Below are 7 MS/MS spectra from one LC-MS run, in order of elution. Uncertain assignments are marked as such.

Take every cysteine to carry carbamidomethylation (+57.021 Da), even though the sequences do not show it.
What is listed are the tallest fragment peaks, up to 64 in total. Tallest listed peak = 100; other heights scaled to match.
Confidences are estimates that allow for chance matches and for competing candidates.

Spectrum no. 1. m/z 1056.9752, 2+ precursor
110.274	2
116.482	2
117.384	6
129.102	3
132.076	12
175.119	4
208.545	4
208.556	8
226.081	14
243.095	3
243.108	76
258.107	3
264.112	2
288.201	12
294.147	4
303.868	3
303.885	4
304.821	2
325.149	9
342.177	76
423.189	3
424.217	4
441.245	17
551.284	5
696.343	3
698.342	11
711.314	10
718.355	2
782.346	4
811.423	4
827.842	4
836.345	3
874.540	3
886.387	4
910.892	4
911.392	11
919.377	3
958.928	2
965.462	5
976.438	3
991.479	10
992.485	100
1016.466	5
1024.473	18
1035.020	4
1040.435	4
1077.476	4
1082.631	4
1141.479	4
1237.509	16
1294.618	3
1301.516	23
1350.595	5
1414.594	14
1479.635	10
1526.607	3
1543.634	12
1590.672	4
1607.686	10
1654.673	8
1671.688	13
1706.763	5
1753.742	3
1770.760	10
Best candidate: NQVVQEICTEEACKEM(+15.99)K selected as M+1 99%
Peak labels:
129.102	y1-H2O
226.081	b2-NH3
243.108	b2
258.107	internal-QE
294.147	y2
325.149	b3-NH3
342.177	b3
423.189	y3
424.217	b4-NH3
441.245	b4
551.284	y4
698.342	b6
711.314	y5
718.355	y6-CH4SO
782.346	y6
811.423	b7
827.842	y13-NH3²⁺
836.345	y13²⁺
911.392	y7
976.438	y8-CH4SO
1024.473	parent-CH4SO²⁺
1040.435	y8
1077.476	y9-CH4SO
1141.479	y9
1237.509	y10-CH4SO
1301.516	y10
1350.595	y11-CH4SO
1414.594	y11
1479.635	y12-CH4SO
1526.607	y12-NH3
1543.634	y12
1607.686	y13-CH4SO
1654.673	y13-NH3
1671.688	y13
1706.763	y14-CH4SO
1753.742	y14-NH3
1770.760	y14

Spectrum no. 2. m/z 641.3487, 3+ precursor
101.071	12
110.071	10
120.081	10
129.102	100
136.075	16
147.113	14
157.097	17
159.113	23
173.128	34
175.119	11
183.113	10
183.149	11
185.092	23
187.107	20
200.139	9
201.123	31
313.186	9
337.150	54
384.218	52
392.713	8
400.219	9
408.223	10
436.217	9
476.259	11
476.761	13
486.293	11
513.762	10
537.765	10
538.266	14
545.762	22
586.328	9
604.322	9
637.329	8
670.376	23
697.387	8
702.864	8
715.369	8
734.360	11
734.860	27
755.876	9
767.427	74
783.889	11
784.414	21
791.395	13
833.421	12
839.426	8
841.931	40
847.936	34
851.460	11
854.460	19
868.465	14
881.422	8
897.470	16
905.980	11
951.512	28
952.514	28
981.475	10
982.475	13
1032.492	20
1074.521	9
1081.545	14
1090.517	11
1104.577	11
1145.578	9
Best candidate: KVLAIDHLN(+0.98)EDQLREK 45% / KVLAIDHLNEDQ(+0.98)LREK 40% / something unlisted 15%
Peak labels, assuming the first:
101.071	imm(Q)
110.071	imm(H)
129.102	y1-H2O
147.113	y1
755.876	y12²⁺
791.395	y13²⁺
839.426	y14-NH3²⁺
847.936	y14²⁺
897.470	y15²⁺
1032.492	y8
1145.578	y9
Looks chimeric with: VSPSKSPSLSPSPPSPLEK (3+), giving b2 187.107, y4 486.293, y6 670.376, y7 767.427, y8 854.460, y9 951.512

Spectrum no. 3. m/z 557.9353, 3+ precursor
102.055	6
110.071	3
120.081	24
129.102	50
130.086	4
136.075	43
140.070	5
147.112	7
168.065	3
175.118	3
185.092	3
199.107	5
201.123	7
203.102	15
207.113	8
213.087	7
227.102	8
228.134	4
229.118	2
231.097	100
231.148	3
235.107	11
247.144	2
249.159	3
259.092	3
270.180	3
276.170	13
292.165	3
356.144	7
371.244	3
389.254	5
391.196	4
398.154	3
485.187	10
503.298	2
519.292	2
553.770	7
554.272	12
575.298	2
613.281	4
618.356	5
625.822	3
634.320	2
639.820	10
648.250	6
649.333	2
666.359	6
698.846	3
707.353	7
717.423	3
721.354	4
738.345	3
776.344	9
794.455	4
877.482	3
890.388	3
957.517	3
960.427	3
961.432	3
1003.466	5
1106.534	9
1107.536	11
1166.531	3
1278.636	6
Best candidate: FKLNYKPEEEYPD 99%
Peak labels:
102.055	imm(E)
120.081	imm(F)
136.075	imm(Y)
199.107	internal-PE-CO
213.087	y2-H2O
227.102	internal-PE
228.134	internal-LN
231.097	y2
259.092	internal-EE
276.170	b2
292.165	internal-YK
356.144	internal-PEE
371.244	b3-H2O
389.254	b3
391.196	internal-LNY
485.187	internal-PEEE
503.298	b4
519.292	internal-KLNY
575.298	b9²⁺
639.820	b10²⁺
648.250	internal-PEEEY
649.333	b5-NH3
666.359	b5
721.354	b11²⁺
794.455	b6
1278.636	b10

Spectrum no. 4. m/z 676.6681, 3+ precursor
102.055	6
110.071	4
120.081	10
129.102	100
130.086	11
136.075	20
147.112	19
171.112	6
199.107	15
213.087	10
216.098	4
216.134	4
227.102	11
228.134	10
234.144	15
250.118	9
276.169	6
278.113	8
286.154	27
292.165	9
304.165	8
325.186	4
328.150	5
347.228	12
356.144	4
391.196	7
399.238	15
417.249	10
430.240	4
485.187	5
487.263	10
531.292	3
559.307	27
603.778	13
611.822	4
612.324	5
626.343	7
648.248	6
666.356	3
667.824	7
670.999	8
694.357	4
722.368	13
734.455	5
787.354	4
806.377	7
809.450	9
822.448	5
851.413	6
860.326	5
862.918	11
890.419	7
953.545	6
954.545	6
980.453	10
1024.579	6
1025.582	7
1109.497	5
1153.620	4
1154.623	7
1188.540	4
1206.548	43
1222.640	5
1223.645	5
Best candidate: (+27.99)-FKLNYKPEEEYPDLSK 85% / something unlisted 15%
Peak labels:
102.055	imm(E)
120.081	imm(F)
129.102	y1-H2O
130.086	y1-NH3
136.075	imm(Y)
147.112	y1
199.107	internal-PE-CO
213.087	internal-PD
216.134	y2-H2O
227.102	internal-PE
228.134	internal-LN
234.144	y2
250.118	internal-NY-CO
276.169	a2
278.113	internal-NY
286.154	b2-H2O
292.165	internal-YK
304.165	b2
347.228	y3
356.144	internal-PEE
391.196	internal-LNY
399.238	b3-H2O
417.249	b3
485.187	internal-PEEE
531.292	b4
559.307	y5
603.778	y10²⁺
648.248	internal-PEEEY
666.356	a5
667.824	y11²⁺
670.999	parent-NH3³⁺
694.357	b5
722.368	y6
806.377	y13²⁺
822.448	b6
851.413	y7
862.918	y14²⁺
980.453	y8
1109.497	y9
1188.540	y10-H2O
1206.548	y10

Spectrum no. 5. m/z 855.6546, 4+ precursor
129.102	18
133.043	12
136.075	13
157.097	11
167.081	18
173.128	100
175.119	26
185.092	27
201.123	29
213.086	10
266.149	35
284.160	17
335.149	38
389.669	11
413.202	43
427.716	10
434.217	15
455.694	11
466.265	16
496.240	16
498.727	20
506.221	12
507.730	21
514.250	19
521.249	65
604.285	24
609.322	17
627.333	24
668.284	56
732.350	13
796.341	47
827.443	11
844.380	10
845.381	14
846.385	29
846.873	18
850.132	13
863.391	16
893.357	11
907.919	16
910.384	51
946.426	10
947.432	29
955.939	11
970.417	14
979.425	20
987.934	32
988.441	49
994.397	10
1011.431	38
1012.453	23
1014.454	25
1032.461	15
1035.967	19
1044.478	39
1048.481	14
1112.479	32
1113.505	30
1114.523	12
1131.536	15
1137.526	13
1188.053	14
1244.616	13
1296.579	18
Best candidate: SLPSVETLGCTSVICSDKTGTLTTNQM(+15.99)SVCR selected as M+1 99%
Peak labels:
133.043	imm(C(cam))
157.097	internal-PS-CO
167.081	internal-PS-H2O
173.128	a2
175.119	y1
185.092	internal-PS
201.123	b2
266.149	internal-PSV-H2O
284.160	internal-PSV
335.149	y2
389.669	y6-H2O²⁺
413.202	internal-PSVE
434.217	y3
455.694	y7²⁺
466.265	b5-H2O
506.221	y8²⁺
514.250	internal-PSVET
521.249	y4
604.285	y10-H2O²⁺
627.333	internal-PSVETL
668.284	y5
796.341	y6
827.443	b8
846.385	y7-CH4SO
893.357	y7-NH3
907.919	y16²⁺
910.384	y7
947.432	y8-CH4SO
955.939	y17-CH4SO²⁺
979.425	y17-NH3²⁺
987.934	y17²⁺
988.441	y17²⁺ isotope
994.397	y8-NH3
1011.431	y8
1035.967	y18-NH3²⁺
1044.478	y18²⁺
1048.481	y9-CH4SO
1112.479	y9
1137.526	y20²⁺
1188.053	y21²⁺
1296.579	y23²⁺

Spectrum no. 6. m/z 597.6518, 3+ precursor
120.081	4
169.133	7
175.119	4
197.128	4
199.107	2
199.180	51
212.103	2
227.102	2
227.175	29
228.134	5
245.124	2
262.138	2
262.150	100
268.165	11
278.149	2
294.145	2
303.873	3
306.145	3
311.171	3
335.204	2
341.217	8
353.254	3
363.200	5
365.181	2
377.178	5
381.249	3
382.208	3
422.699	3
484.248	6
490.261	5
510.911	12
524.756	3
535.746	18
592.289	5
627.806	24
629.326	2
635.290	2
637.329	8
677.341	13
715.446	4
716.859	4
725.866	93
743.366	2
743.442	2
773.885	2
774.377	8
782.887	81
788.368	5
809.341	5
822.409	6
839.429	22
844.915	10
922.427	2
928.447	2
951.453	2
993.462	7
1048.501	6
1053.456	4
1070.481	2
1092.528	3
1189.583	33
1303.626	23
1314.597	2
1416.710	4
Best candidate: unknown

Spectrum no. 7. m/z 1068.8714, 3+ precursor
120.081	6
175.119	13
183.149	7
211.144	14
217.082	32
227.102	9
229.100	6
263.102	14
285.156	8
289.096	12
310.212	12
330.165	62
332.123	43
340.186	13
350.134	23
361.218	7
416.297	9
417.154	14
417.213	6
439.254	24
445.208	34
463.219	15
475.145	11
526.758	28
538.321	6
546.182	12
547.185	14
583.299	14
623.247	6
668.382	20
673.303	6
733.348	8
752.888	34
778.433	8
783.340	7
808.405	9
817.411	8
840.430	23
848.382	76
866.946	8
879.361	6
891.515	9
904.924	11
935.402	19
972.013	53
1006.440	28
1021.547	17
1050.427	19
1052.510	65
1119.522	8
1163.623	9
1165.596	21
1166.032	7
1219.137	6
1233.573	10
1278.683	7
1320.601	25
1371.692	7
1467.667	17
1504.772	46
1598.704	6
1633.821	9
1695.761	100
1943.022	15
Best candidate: (+27.99)-YASICQQNGIVPIVEPEILPDGDHDLKR 90%
Peak labels:
175.119	y1
183.149	internal-PI-CO
211.144	internal-PI
227.102	internal-EP
263.102	b2
285.156	internal-NGI
289.096	internal-CQ
310.212	internal-IVP
332.123	b3-H2O
340.186	internal-PEI
350.134	b3
416.297	y3
417.154	internal-CQQ
439.254	internal-PIVE
445.208	b4-H2O
463.219	b4
526.758	y9²⁺
583.299	y10²⁺
623.247	b5
668.382	y5
752.888	y13²⁺
808.405	y14-H2O²⁺
817.411	y14²⁺
840.430	y7
866.946	y15²⁺
879.361	b7
972.013	y17²⁺
1021.547	y18²⁺
1050.427	b9
1052.510	y9
1163.623	y21²⁺
1165.596	y10
1219.137	y22-NH3²⁺
1278.683	y11
1371.692	y24²⁺
1504.772	y13
1633.821	y14
1943.022	y17

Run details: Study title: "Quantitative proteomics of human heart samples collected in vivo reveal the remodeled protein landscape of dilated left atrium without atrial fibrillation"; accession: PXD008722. Derived from Homo sapiens. Sample details: material: right atrium biopsy; clinical group: mitral valve regurgitation; fraction: 2. Digested with trypsin. The instrument was Q Exactive, and the fragmentation method was HCD.